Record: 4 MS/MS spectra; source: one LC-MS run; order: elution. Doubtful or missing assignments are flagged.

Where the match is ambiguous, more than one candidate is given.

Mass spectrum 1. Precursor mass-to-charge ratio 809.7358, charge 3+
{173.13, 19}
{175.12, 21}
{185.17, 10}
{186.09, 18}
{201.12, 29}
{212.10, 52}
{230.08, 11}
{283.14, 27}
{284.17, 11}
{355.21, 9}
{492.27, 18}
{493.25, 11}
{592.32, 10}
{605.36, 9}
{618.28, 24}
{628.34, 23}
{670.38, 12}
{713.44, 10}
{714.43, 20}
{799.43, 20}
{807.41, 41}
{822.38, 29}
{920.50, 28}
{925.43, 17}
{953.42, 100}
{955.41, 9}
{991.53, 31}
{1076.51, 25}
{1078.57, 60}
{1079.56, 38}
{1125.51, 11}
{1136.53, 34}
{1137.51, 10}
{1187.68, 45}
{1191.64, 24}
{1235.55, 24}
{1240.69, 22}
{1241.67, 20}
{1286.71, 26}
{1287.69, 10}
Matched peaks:
m/z 284.17: y(2) +HK
m/z 355.21: y(3) +A
m/z 492.27: y(4) +H
m/z 605.36: y(5) +L
m/z 807.41: y(7) +SD
m/z 920.50: y(8) +L
m/z 991.53: y(9) +A
m/z 1078.57: y(10) +S
m/z 1191.64: y(11) +L
m/z 186.09: b(2) +NA
m/z 493.25: b(5) +VAH
m/z 592.32: b(6) +V
m/z 822.38: b(8) +DD
m/z 953.42: b(9) +M
m/z 1235.55: b(12) +PNA
m/z 618.28: b(12)^2
m/z 925.43: a(9)
m/z 173.13: internal LS-CO
m/z 201.12: internal LS
m/z 212.10: internal PN
m/z 283.14: internal PNA
Top candidate: NAVAHVDDMPNALSALSDLHAHK as its M+1 isotope (probable, 90%)
Stretches of unproven order: N1-A2, V3-H5, P10-A12, S17-D18, H22-K23

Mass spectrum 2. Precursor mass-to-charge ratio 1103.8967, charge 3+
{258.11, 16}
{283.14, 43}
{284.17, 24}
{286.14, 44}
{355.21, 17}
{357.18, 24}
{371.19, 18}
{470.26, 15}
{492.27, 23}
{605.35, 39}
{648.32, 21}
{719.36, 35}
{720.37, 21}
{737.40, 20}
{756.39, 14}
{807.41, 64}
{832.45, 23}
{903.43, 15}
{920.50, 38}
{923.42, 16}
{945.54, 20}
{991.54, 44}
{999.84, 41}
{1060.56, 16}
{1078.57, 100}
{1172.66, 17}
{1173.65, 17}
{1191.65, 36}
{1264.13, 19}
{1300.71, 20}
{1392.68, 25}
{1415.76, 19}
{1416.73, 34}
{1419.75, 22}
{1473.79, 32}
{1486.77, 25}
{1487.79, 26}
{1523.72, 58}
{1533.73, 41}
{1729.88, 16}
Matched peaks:
m/z 284.17: y(2) +HK
m/z 355.21: y(3) +A
m/z 492.27: y(4) +H
m/z 605.35: y(5) +L
m/z 720.37: y(6) +D
m/z 807.41: y(7) +S
m/z 920.50: y(8) +L
m/z 991.54: y(9) +A
m/z 1078.57: y(10) +S
m/z 1191.65: y(11) +L
m/z 1473.79: y(14) +PNA
m/z 737.40: y(14)^2
m/z 1264.13: y(24)^2
m/z 1060.56: y(10)-H2O
m/z 1173.65: y(11)-H2O
m/z 258.11: internal ADA
m/z 283.14: internal PNA
m/z 286.14: internal VAD
m/z 357.18: internal VADA
m/z 371.19: internal ADAL
Top candidate: GKKVADALTNAVAHVDDMPNALSALSDLHAHK (probable, 90%)
Stretches of unproven order: G1-L8, T9-M18, P19-A21, H31-K32

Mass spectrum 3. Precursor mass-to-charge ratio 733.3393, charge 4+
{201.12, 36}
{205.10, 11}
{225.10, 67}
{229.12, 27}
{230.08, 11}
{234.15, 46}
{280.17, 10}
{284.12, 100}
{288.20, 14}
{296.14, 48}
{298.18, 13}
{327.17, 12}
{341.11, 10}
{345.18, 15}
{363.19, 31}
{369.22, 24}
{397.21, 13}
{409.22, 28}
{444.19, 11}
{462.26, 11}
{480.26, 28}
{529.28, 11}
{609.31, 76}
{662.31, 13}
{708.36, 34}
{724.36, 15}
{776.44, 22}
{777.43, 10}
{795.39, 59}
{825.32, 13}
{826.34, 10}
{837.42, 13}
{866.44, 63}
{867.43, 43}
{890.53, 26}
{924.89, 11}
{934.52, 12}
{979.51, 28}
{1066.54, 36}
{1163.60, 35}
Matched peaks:
m/z 234.15: y(2) +SK
m/z 363.19: y(3) +E
m/z 462.26: y(4) +V
m/z 724.36: y(6) +DF
m/z 795.39: y(7) +A
m/z 866.44: y(8) +A
m/z 979.51: y(9) +L
m/z 1066.54: y(10) +S
m/z 1163.60: y(11) +P
m/z 345.18: y(3)-H2O
m/z 837.42: y(16)-NH3^2
m/z 280.17: internal LPS-H2O
m/z 284.12: internal PAD
m/z 298.18: internal LPS
m/z 369.22: internal PSLA
m/z 397.21: internal PADL
Top candidate: (+43.01)-HC(+57.02)IAEVENDEMPADLPSLAADFVESK (probable, 90%)
Stretches of unproven order: H1-L15, D21-F22, S25-K26

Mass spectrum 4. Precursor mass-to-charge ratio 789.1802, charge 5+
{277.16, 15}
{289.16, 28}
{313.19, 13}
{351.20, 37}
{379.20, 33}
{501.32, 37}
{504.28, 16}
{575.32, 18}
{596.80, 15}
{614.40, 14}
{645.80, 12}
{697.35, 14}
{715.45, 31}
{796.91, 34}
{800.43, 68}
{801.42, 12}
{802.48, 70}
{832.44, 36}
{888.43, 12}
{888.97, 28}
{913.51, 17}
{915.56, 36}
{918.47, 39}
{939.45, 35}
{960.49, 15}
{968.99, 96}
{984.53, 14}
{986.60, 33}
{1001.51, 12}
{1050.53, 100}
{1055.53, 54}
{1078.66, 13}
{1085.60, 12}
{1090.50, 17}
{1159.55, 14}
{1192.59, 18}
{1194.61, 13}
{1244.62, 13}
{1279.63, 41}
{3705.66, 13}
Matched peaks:
m/z 918.47: y(9)
m/z 1055.53: y(10) +H
m/z 1192.59: y(11) +H
m/z 596.80: y(11)^2
m/z 1279.63: y(12) +S
m/z 796.91: y(15)^2 +SLL
m/z 832.44: y(16)^2 +A
m/z 888.97: y(17)^2 +L
m/z 968.99: y(18)^2 +C(+57.02)
m/z 960.49: y(18)-NH3^2
Top candidate: SLYLSTHNGNM(+15.99)YTSSLYGC(+57.02)LASLLSHHSAQELAGSR (uncertain, 60%)

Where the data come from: Biological source: Homo sapiens. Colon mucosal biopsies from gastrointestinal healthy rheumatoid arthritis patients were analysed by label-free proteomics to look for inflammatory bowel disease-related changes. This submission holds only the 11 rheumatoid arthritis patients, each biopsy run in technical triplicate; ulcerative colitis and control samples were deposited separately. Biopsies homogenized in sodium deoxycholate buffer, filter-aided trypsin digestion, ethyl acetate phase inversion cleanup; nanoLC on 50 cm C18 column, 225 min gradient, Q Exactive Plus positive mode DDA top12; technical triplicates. Sample conditions: material: colon mucosa biopsy; clinical group: rheumatoid arthritis, gastrointestinal healthy; method: label-free LC-MS/MS, Q Exactive Plus, positive DDA. These are HCD spectra.